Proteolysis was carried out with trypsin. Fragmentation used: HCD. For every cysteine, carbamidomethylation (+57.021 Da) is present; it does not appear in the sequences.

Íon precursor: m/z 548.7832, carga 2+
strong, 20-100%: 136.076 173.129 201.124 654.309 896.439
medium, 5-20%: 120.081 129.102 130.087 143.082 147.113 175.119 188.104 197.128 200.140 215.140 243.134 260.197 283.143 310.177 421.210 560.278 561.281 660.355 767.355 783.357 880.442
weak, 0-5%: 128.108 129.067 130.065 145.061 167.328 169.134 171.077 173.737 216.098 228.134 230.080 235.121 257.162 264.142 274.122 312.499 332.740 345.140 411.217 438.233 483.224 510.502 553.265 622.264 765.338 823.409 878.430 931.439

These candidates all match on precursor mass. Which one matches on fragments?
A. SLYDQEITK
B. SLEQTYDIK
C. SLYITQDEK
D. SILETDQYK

Selected: D, SILETDQYK. Matched b and y ions by option: 3 for A, 4 for B, 3 for C and 8 for D.

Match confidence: high
Annotated peaks:
y_1-18 129.102
y_1-17 130.087
imm. Y 136.076
y_1 147.113
a_2 173.129
b_2 201.124
int. LE-28 215.140
int. LE 243.134
y_2 310.177
int. TDQ 345.140
y_3-17 421.210
y_3 438.233
y_4 553.265
y_5 654.309
y_6-18 765.338
y_6 783.357
y_7-18 878.430
y_7 896.439